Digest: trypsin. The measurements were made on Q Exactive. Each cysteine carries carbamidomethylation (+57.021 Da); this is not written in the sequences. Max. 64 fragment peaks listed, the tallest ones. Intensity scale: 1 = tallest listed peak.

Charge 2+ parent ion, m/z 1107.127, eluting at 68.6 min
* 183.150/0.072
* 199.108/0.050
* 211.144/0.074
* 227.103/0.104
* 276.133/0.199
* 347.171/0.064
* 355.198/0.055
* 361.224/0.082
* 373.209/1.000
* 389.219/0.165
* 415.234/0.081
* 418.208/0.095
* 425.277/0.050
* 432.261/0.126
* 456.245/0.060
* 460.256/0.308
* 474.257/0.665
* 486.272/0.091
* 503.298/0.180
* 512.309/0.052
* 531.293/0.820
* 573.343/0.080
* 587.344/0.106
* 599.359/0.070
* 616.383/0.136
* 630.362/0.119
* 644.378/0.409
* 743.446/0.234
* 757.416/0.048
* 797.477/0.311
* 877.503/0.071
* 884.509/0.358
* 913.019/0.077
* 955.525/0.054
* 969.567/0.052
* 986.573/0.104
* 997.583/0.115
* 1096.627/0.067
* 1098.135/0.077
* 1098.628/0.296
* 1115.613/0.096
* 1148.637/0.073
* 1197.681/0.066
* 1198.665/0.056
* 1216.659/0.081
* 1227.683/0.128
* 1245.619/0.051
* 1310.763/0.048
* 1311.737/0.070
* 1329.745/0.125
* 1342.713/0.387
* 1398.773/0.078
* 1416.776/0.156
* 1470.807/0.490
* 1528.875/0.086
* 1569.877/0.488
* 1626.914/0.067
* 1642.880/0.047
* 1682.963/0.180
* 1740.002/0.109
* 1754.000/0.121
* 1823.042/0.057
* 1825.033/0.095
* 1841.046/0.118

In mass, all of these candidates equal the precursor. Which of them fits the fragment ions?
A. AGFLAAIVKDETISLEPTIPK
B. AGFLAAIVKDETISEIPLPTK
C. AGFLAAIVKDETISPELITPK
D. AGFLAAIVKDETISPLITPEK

Candidate D. Matched ions (b and y): 25 for A, 25 for B, 27 for C and 29 for D.

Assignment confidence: 99%
Peak annotations:
- PL-CO internal, 183.150
- TP internal, 199.108
- PL internal, 211.144
- PE internal, 227.103
- b3, 276.133
- y3-H2O, 355.198
- a4, 361.224
- y3, 373.209
- b4, 389.219
- PLIT internal, 425.277
- a5, 432.261
- y4-H2O, 456.245
- b5, 460.256
- y4, 474.257
- a6, 503.298
- b6, 531.293
- y5, 587.344
- a7, 616.383
- b7, 644.378
- b8, 743.446
- b15 2+, 757.416
- y7, 797.477
- y16 2+, 877.503
- y8, 884.509
- y17 2+, 913.019
- b10, 986.573
- b11, 1115.613
- b12, 1216.659
- y11, 1227.683
- b13-H2O, 1311.737
- b13, 1329.745
- y12, 1342.713
- b14-H2O, 1398.773
- b14, 1416.776
- y13, 1470.807
- y14, 1569.877
- b16, 1626.914
- y15, 1682.963
- b17, 1740.002
- y16, 1754.000
- b18-H2O, 1823.042
- y17, 1825.033
- b18, 1841.046